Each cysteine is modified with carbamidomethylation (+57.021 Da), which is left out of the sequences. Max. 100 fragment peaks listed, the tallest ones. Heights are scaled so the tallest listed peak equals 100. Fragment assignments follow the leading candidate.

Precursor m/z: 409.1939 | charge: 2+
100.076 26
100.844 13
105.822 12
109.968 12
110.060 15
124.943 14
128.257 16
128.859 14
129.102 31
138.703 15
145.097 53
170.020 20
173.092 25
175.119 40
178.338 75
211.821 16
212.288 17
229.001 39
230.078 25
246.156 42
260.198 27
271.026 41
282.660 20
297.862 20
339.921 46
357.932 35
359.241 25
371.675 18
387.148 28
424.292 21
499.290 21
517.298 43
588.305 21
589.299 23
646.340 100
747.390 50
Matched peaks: [(175.12, "y1"), (230.08, "b2"), (246.16, "y2"), (359.24, "y3"), (588.31, "y5")]
Putative peptide: DNNDLAR - strong, 90%
Mods: none
Theoretical neutral mass: 816.3726 Da
Error: +0.8 ppm
Matched intensity: 14%
Organism: Vibrio cholerae
Neutral mass: 816.373 Da
Order not shown by the fragments: D1-N2, N3-D4

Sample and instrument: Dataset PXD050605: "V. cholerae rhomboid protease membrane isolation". Origin (species): Vibrio cholerae O1 biovar El Tor str. N16961. Sample conditions: strain: N16961; material: membrane fraction; fraction: gel band 10. The proteins underwent trypsin digestion. Instrument for these spectra: Orbitrap Fusion Lumos.